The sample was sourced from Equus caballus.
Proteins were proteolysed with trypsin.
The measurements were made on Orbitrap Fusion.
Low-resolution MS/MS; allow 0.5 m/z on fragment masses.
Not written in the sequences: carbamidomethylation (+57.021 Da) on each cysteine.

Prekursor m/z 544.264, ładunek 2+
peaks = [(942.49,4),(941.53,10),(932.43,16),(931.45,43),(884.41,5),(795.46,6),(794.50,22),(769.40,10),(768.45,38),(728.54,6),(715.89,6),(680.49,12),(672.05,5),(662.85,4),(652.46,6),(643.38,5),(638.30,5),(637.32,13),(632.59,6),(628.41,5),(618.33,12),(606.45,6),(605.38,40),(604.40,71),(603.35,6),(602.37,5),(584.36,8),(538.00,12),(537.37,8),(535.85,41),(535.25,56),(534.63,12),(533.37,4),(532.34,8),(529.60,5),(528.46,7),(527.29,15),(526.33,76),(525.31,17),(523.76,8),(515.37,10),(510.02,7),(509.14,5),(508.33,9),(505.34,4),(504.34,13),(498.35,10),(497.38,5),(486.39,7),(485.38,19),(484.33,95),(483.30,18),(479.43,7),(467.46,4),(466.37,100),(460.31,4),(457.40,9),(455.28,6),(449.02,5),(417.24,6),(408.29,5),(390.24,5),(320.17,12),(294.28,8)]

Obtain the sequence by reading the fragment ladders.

Given a precursor m/z of 544.264 and a charge of 2+, the neutral mass equals 1086.513 Da.

y series | from C-terminus | start H2O + H+ (19.018):
y? 390.24: +371.22 = a gap (residues unknown)
y? 504.34: +114.10 = N
y? 605.38: +101.04 = T
y? 768.45: +163.07 = Y
y? 931.45: +163.00 = Y
Whole peptide (MH+) minus the last y ion: 156.07 = a gap that could be R, or G + V

The b-ion series, read from the N-terminus, with a start of 1.007 (one proton):
b? 320.17: +319.16 = a gap that could be R + Y
b? 483.30: +163.13 = Y
b? 584.36: +101.06 = T
b? 884.41: +300.05 = a gap that could be H + Y, or N + W
b? 941.53: +57.12 = G
Subtracting water and the last b ion from MH+: 127.98 = K/Q

Across the two ladders, b 884.41 to the complement of y 390.24: 186.12 = W

These singly charged ions give only part of the sequence: <gap 156.07>YYTNWG(K/Q).

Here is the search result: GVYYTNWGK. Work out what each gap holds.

- GV: calculated 156.090, observed 156.07
Calculated mass 1086.513 Da; observed 1086.513 Da.

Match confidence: 99%
Marked peaks: 390.24 y3 +WGK, 504.34 y4 +N, 605.38 y5 +T, 768.45 y6 +Y, 931.45 y7 +Y, 466.37 y7 2+, 320.17 b3 +GVY, 483.30 b4 +Y, 584.36 b5 +T, 884.41 b7 +NW, 941.53 b8 +G, 457.40 y7-H2O 2+, 455.28 a4, 535.25 prec-H2O 2+, 505.34 y4 13C, 606.45 y5 13C, 769.40 y6 13C, 932.43 y7 13C, 942.49 b8 13C